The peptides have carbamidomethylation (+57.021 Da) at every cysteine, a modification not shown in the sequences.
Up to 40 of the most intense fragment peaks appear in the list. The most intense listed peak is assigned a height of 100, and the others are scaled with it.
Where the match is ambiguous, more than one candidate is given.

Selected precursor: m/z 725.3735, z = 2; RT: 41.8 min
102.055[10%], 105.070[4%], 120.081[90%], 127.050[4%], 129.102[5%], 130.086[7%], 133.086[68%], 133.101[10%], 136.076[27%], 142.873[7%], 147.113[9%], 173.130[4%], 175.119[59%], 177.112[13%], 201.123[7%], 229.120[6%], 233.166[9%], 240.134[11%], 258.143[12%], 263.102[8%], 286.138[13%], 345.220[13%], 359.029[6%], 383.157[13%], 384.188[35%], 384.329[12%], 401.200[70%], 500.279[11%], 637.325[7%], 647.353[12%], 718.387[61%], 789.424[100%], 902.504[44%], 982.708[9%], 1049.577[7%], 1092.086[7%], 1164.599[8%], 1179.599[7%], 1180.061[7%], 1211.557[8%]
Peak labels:
175.119: y(1) +R
500.279: y(4) +VPE
647.353: y(5) +F
718.387: y(6) +A
789.424: y(7) +A
902.504: y(8) +L
1049.577: y(9) +F
1164.599: y(10) +D
286.138: b(3) +N(+0.98)GL
384.188: y(3)-17
383.157: b(4)-18
258.143: a(3)
201.123: int LD-28
229.120: int LD
263.102: int DF
102.055: imm E
120.081: imm F
Assignment: N(+0.98)GLDFLAAFVPER
ID confidence: very high, 98%
Could also be: n/a
Calculated mass: 1448.7300 Da
Error: +1.7 ppm
Cleavages seen: 8 of 12
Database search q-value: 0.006
Protein: Coatomer subunit beta (LMXM_20_1350, E9AUS4)
Protein positions: 197-209
Protein's organism: Leishmania mexicana
Order taken from the database: N1-L3, V10-E12

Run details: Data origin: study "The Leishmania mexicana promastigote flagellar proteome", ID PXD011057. Taxonomy: Leishmania mexicana MHOM/GT/2001/U1103. Calcium shock and shearing, sucrose gradient centrifugation, 1% octylglucoside soluble/insoluble split; SDS-PAGE lanes cut into eight gel slices, TCEP/iodoacetamide, PNGase F deglycosylation, trypsin digestion, C18 desalting; Ultimate 3000 RSLCnano coupled to Q Exactive Orbitrap. The sample: run type: fraction series; time: promastigote stage; material: deflagellated cell bodies; extract: detergent-soluble (1% octylglucoside supernatant); fraction: gel slice 3. Proteolysis: trypsin. Mass spectrometer: Q Exactive.